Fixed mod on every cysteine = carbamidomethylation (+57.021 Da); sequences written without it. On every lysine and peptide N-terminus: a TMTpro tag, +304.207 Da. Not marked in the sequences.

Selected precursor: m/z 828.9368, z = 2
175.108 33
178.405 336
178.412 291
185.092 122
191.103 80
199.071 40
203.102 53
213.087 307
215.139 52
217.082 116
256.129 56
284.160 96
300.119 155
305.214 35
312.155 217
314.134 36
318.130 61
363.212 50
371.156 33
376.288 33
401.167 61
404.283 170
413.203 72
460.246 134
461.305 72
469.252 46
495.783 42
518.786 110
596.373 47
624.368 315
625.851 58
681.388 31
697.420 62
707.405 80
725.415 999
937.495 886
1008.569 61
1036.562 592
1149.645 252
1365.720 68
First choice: VGYTPDVLTDTTA - secure, 99%
Precursor mass error: +0.7 ppm
Bond coverage: 9 of 12
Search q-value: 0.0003
From protein: Glyoxylate reductase/hydroxypyruvate reductase (GRHPR, Q9UBQ7)
Protein positions: 100-112
Taxon: Homo sapiens
Measured neutral mass: 1655.859 Da
Annotated peaks:
mz,ion
191.103,y2
404.283,b1
461.305,b2
624.368,b3
725.415,b4
937.495,b6
1036.562,b7
1149.645,b8
1365.720,b10
707.405,b4-H2O
376.288,a1
596.373,a3
697.420,a4
1008.569,a7
175.108,int TT-CO
185.092,int PD-CO
199.071,int TD-H2O
203.102,int TT
213.087,int PD
215.139,int LT
217.082,int TD
300.119,int TDT-H2O
312.155,int PDV
314.134,int TPD
318.130,int TDT
413.203,int TPDV
305.214,cleaved tag

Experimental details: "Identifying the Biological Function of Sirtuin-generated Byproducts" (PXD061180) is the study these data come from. Sample species: Homo sapiens. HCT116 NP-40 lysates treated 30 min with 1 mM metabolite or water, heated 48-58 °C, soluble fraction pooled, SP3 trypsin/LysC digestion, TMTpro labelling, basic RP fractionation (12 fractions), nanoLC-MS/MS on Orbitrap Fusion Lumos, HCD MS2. The sample: strain: HCT116; material: cell lysate; extract: soluble fraction after 48-58 °C heat gradient; multiplexed treatments: water control, O-acetyl-ADP-ribose, ADP-ribose, nicotinamide, NAD, AMP (1 mM each). The peptides come from proteins digested with trypsin. Precursors were fragmented using HCD; instrument: Orbitrap Fusion Lumos.